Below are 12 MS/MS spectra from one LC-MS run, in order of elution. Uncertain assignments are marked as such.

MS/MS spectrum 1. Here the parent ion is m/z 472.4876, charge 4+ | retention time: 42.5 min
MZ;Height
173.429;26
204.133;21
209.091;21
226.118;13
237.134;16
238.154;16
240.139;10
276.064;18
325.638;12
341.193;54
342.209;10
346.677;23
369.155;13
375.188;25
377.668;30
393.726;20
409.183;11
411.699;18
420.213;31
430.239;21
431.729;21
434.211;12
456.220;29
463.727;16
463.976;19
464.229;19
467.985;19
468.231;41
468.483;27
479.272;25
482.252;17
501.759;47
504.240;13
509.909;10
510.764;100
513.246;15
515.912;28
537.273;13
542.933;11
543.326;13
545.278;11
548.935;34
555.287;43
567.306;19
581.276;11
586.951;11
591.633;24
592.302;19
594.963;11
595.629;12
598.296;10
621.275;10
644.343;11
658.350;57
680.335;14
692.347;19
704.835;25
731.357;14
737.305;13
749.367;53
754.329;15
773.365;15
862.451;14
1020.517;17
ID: NKVHC[+58.0055]NIGTIGHVDHGK, probability 0.90
Taxon: [Clostridium] asparagiforme
Fragment assignments:
204.133 y2
226.118 b2-NH3
237.134 internal-VH
240.139 b4 2+
276.064 internal-C[+58.0055]N
341.193 y3
346.677 y6 2+
369.155 b6-NH3 2+
375.188 y7 2+
377.668 b6 2+
409.183 internal-GHVD
431.729 y8 2+
434.211 b7 2+
456.220 y4
467.985 precursor-H2O 4+
468.231 precursor-NH3 4+
468.483 precursor-NH3 4+ isotope
479.272 b4
482.252 y9 2+
501.759 y10-H2O 2+
504.240 b9-H2O 2+
510.764 y10 2+
513.246 b9 2+
515.912 y14 3+
537.273 y5-H2O
548.935 y15 3+
555.287 y5
567.306 y11 2+
591.633 y16 3+
598.296 b11 2+
692.347 y6
704.835 y13 2+
731.357 y7-H2O
737.305 b6-NH3
749.367 y7
754.329 b6
773.365 y14 2+
862.451 y8
1020.517 y10

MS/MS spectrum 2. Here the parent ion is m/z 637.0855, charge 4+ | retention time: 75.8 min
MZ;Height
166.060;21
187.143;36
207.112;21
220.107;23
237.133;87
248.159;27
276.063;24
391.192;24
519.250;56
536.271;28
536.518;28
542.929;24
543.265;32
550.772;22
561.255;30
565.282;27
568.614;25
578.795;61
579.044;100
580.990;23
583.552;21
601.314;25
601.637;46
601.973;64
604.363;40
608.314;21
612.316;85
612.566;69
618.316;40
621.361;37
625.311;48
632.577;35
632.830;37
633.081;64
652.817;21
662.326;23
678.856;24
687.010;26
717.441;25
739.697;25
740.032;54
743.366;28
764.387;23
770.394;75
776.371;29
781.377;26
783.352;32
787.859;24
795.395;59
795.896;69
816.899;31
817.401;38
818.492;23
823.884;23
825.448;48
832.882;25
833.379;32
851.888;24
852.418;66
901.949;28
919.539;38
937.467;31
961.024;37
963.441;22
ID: VHC[+58.0055]NIGTIGHVDHGKTTLTAAITK, probability 0.90
Taxon: [Clostridium] asparagiforme
Fragment assignments:
237.133 b2
248.159 y2
542.929 b15 3+
543.265 b15 3+ isotope
604.363 y6
612.316 y23 4+
612.566 y23 4+ isotope
621.361 y12 2+
632.577 precursor-H2O 4+
632.830 precursor-NH3 4+
633.081 precursor-NH3 4+ isotope
717.441 y7
770.394 y22 3+
818.492 y8
825.448 y16 2+
919.539 y9
961.024 y19 2+

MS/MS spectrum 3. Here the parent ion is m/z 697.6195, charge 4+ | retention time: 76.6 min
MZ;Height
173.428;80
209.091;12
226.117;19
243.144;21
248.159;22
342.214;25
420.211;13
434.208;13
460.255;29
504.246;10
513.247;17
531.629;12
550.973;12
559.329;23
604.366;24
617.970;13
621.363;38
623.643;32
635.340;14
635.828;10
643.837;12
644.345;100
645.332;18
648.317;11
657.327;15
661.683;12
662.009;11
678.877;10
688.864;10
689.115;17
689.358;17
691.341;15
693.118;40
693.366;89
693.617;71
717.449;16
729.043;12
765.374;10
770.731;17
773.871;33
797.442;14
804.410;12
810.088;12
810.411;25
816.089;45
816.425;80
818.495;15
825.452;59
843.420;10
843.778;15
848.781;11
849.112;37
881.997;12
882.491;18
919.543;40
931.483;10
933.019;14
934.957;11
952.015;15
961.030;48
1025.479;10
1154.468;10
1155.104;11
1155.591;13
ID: NKVHC[+58.0055]NIGTIGHVDHGKTTLTAAITK, probability 0.90
Taxon: [Clostridium] asparagiforme
Fragment assignments:
226.117 b2-NH3
243.144 b2
248.159 y2
342.214 b3
434.208 b7 2+
504.246 b9-H2O 2+
513.247 b9 2+
531.629 y15 3+
604.366 y6
621.363 y12 2+
623.643 b17 3+
657.327 b18 3+
678.877 y13 2+
693.118 precursor-H2O 4+
693.366 precursor-NH3 4+
693.617 precursor-NH3 4+ isotope
717.449 y7
773.871 b14 2+
816.089 y23 3+
816.425 y23 3+ isotope
818.495 y8
825.452 y16 2+
849.112 y24 3+
881.997 y17 2+
882.491 y17 2+ isotope
919.543 y9
934.957 b17 2+
952.015 y19-H2O 2+
961.030 y19 2+
1025.479 b9
1155.104 y22 2+

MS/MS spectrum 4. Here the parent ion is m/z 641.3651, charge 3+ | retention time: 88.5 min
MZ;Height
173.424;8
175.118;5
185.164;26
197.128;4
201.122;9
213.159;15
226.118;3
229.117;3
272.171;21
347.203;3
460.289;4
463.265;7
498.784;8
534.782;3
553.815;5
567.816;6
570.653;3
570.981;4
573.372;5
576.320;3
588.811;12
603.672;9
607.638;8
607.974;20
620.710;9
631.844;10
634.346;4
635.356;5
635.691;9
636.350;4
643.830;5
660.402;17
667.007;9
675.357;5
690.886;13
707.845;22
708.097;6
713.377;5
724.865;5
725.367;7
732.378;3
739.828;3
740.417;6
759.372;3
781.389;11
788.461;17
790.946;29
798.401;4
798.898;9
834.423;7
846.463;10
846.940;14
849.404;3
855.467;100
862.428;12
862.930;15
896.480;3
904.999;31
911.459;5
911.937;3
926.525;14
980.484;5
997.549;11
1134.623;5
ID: IVETVLRDAHQSLLATR, probability 0.99
Modifications: none
Calculated monoisotopic mass: 1921.0745 Da
Precursor error: -0.5 ppm
Fragment assignments:
175.118 y1
185.164 a2
201.122 internal-TV
213.159 b2
229.117 internal-VE
347.203 y3
460.289 y4
463.265 y8 2+
498.784 y9 2+
567.816 b10 2+
573.372 y5
603.672 y16 3+
631.844 b11 2+
634.346 y11 2+
635.356 precursor-H2O 3+
635.691 precursor-NH3 3+
660.402 y6
675.357 b12 2+
690.886 y12 2+
740.417 y13 2+
788.461 y7
790.946 y14 2+
846.463 y15-H2O 2+
855.467 y15 2+
896.480 y16-NH3 2+
904.999 y16 2+
926.525 b8
1134.623 b10

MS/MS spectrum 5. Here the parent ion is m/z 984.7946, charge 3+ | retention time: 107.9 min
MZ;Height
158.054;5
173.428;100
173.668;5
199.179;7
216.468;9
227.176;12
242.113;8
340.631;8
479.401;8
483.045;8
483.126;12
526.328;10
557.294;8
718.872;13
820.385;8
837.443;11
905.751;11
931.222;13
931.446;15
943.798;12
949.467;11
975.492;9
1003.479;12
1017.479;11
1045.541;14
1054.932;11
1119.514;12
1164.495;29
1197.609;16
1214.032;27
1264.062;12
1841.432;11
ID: ILAEVVGYGATC[+58.0055]DAYHITSPAEDGSGAAR, probability 0.60
Fragment assignments:
199.179 a2
227.176 b2
526.328 b5
1017.479 y11
1164.495 y23 2+
1214.032 y24 2+

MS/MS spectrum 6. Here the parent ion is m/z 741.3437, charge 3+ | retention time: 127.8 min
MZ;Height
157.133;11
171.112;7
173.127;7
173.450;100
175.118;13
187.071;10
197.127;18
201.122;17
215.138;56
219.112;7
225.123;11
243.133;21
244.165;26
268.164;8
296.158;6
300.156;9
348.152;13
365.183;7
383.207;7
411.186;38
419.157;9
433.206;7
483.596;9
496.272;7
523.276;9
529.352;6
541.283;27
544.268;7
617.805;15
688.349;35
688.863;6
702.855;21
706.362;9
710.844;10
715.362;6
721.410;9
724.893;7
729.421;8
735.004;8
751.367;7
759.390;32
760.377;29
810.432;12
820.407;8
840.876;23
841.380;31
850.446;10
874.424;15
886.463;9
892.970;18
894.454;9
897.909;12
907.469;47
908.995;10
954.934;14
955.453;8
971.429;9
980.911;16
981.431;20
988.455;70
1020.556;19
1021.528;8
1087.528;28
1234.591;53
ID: ELADLC[+58.0055]DGIFVNDAFGTAHR, probability 0.90
Fragment assignments:
171.112 internal-GI
175.118 y1
187.071 internal-AD
215.138 a2
219.112 internal-AF
225.123 b2-H2O
243.133 b2
296.158 b3-H2O
300.156 internal-LAD
411.186 b4-H2O
433.206 internal-DGIF
523.276 y5-H2O
541.283 y5
544.268 y10 2+
617.805 y11 2+
688.349 y6
702.855 y13 2+
751.367 y14-H2O 2+
759.390 y7
760.377 y14 2+
840.876 y15 2+
841.380 y15 2+ isotope
874.424 y8
954.934 y17 2+
971.429 y9-NH3
981.431 y18-H2O 2+
988.455 y9
1087.528 y10

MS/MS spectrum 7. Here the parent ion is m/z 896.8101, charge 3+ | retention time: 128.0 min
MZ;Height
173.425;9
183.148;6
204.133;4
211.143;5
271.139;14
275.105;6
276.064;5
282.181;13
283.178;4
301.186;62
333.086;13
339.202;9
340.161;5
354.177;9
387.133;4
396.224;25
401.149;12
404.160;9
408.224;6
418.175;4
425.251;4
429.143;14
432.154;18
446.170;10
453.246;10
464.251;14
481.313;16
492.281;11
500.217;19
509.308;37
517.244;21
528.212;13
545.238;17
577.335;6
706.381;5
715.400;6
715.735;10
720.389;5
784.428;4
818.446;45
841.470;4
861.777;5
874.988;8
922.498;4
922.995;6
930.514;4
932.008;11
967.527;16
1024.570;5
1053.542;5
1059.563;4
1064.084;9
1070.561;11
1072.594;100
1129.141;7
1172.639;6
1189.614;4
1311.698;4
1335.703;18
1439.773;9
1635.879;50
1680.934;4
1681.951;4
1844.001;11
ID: VGNC[+58.0055]LPLANIPVGAQIHNIELYPGK, probability 0.90
Taxon: [Clostridium] asparagiforme
Fragment assignments:
183.148 internal-LP-CO
204.133 y2
211.143 internal-LP
271.139 b3
275.105 internal-C[+58.0055]L
276.064 internal-NC[+58.0055]
282.181 internal-PLA
283.178 y3-H2O
301.186 y3
333.086 internal-GNC[+58.0055]
396.224 internal-PLAN
404.160 a4
432.154 b4
446.170 internal-GNC[+58.0055]L
453.246 internal-PVGAQ
464.251 y4
509.308 internal-PLANI
517.244 a5
528.212 b5-NH3
545.238 b5
577.335 y5
706.381 y6
720.389 y13 2+
818.446 y15 2+
874.988 y16 2+
922.995 y17-H2O 2+
932.008 y17 2+
967.527 y18 2+
1053.542 b10
1064.084 y20-NH3 2+
1070.561 y9
1072.594 y20 2+
1129.141 y21 2+
1311.698 y11
1439.773 y13
1635.879 y15

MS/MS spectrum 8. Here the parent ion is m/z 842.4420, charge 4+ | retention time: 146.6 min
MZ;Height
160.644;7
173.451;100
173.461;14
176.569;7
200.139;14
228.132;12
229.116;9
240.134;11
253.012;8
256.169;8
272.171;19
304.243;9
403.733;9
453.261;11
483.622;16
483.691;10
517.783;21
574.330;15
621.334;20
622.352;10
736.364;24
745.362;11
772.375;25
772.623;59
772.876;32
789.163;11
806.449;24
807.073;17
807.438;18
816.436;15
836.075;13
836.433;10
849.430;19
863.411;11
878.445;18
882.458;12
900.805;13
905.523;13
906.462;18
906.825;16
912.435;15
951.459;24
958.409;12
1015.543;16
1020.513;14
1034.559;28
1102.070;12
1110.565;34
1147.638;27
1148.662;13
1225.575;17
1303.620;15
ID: EGRPGPVLVELPLDVQKAELDFDIDSYVPR, probability 0.90
Modifications: none
Calculated monoisotopic mass: 3365.7507 Da
Precursor error: -3.5 ppm
Taxon: Enterocloster hominis
Fragment assignments:
272.171 y2
403.733 b8 2+
453.261 b9 2+
517.783 b10 2+
574.330 b11 2+
621.334 y5
736.364 y6
806.449 b8
849.430 y7
905.523 b9
1034.559 b10
1102.070 y19-NH3 2+
1110.565 y19 2+
1147.638 b11

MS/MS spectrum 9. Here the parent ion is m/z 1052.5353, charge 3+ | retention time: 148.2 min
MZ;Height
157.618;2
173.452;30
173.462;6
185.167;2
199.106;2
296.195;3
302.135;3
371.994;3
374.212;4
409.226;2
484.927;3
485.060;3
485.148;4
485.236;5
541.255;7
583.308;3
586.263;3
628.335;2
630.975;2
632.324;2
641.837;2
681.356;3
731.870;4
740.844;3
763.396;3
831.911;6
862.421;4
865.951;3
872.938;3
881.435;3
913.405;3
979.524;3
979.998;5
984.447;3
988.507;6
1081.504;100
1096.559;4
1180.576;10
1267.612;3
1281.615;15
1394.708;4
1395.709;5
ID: LKADAEAYLGETVTEAVITVPAYFNDAQR, probability 0.90
Modifications: none
Calculated monoisotopic mass: 3154.5823 Da
Precursor error: +0.6 ppm
Taxon: Enterocloster citroniae
Fragment assignments:
296.195 b3-NH3
302.135 internal-TEA
374.212 y3
541.255 y9 2+
586.263 y5-NH3
628.335 b6
681.356 b13 2+
731.870 b14 2+
831.911 b16 2+
862.421 b8
872.938 b17-NH3 2+
881.435 b17 2+
913.405 y7
979.524 b19-H2O 2+
979.998 b19-NH3 2+
984.447 y8
988.507 b19 2+
1081.504 y9
1180.576 y10
1281.615 y11
1394.708 y12
1395.709 y12 isotope

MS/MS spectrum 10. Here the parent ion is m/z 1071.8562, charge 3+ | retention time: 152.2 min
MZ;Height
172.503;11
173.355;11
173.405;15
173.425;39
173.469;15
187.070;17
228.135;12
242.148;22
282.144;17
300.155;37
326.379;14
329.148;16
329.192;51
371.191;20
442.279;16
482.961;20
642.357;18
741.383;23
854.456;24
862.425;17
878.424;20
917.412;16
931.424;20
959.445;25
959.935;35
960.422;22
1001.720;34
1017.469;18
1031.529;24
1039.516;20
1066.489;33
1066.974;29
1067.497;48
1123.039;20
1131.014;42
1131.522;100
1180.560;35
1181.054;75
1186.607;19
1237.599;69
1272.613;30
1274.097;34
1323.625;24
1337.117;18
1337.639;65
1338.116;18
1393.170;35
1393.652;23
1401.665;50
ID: EGIIQEALVETIGC[+58.0055]SGMTHSAAMAAEILPGR, probability 0.90
Fragment assignments:
187.070 b2
282.144 b3-H2O
300.155 b3
329.192 y3
371.191 internal-IQE
442.279 y4
741.383 b7
854.456 b8
959.445 y19 2+
1066.489 y21 2+
1131.014 y22 2+
1131.522 y22 2+ isotope
1180.560 y23 2+
1181.054 y23 2+ isotope
1186.607 y12
1272.613 y25 2+
1337.117 y26 2+

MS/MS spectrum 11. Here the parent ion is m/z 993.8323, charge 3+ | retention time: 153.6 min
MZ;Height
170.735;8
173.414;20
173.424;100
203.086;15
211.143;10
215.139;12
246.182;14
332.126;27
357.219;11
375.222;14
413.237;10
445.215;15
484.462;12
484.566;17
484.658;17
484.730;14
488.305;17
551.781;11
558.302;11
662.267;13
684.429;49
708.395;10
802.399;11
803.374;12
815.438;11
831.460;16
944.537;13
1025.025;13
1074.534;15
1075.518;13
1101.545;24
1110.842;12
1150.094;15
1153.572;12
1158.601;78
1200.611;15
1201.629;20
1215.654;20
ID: VAETTGKDAVEVFEEAMNNIM[Oxidation]PVLEVK, probability 0.90
Modifications: oxidation on M21
Calculated monoisotopic mass: 2978.4617 Da
Precursor error: +4.5 ppm
Taxon: [Clostridium] asparagiforme
Fragment assignments:
246.182 y2
332.126 internal-EAM
357.219 y3-H2O
375.222 y3
488.305 y4
684.429 y6
802.399 b8
803.374 b15 2+
831.460 y7
944.537 y8
1101.545 b11
1200.611 b12

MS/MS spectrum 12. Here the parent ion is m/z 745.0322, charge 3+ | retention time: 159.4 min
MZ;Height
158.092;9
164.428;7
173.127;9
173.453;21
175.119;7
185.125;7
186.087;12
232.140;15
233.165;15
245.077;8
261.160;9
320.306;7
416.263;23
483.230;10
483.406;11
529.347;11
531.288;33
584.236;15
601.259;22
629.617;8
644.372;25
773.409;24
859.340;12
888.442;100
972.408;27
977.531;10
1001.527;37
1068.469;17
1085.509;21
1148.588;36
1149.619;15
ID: NATENAPC[+58.0055]IIFIDEIDAIGR, probability 0.90
Fragment assignments:
158.092 a2
175.119 y1
186.087 b2
232.140 y2
233.165 internal-IF-CO
245.077 internal-DE
261.160 internal-IF
416.263 y4
531.288 y5
584.236 b6-NH3
601.259 b6
644.372 y6
773.409 y7
888.442 y8
972.408 b9
1001.527 y9
1068.469 b10-NH3
1148.588 y10

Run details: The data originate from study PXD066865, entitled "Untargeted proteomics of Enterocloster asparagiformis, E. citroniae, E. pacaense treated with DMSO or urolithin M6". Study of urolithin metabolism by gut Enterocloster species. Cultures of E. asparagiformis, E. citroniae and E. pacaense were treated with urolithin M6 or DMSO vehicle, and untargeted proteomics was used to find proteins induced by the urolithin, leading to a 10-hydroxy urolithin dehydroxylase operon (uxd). Conditions of this sample: material: cell lysate; treatment: vehicle (DMSO); time: 4 h. enzyme=trypsin. The instrument in this experiment was Orbitrap Fusion.